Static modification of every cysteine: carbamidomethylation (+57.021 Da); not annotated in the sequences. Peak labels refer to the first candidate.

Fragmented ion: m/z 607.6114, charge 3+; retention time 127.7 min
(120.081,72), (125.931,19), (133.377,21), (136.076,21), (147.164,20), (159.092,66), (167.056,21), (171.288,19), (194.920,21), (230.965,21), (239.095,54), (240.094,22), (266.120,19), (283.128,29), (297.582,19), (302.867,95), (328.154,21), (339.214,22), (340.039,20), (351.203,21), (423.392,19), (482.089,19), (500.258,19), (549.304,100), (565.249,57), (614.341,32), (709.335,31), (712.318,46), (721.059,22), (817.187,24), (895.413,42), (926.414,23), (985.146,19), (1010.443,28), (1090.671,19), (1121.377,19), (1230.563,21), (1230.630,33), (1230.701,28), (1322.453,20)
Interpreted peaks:
y3+ +GFK	351.203
y5+ +PT	549.304
y6+ +C	709.335
y7+ +W	895.413
y8+ +D	1010.443
b4+	565.249
b4++	283.128
b5+ +F	712.318
b7+ +VD	926.414
b3-H3PO4+	339.214
b5-H3PO4+	614.341
imm F	120.081
imm W	159.092
Assignment: RS(+79.97)IQFVDWCPTGFK, near certain, 99%
Mods: phosphorylation on S2; Calculated monoisotopic mass: 1819.8117 Da; Error: +0.4 ppm; Cleavages seen: 7 of 13; Precursor neutral mass: 1819.812 Da; Residues whose order the peaks leave open: R1-Q4, P10-T11, G12-K14

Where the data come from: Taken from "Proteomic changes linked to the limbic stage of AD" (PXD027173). The sample analysed here came from Homo sapiens. Sample details: material: brain tissue, entorhinal cortex; clinical group: Alzheimer's disease (Braak stage III-IV); extract: Fe(III)-IMAC phosphopeptide enrichment. Proteins were cut into peptides with trypsin. Acquisition details: instrument Q Exactive HF, fragmentation HCD.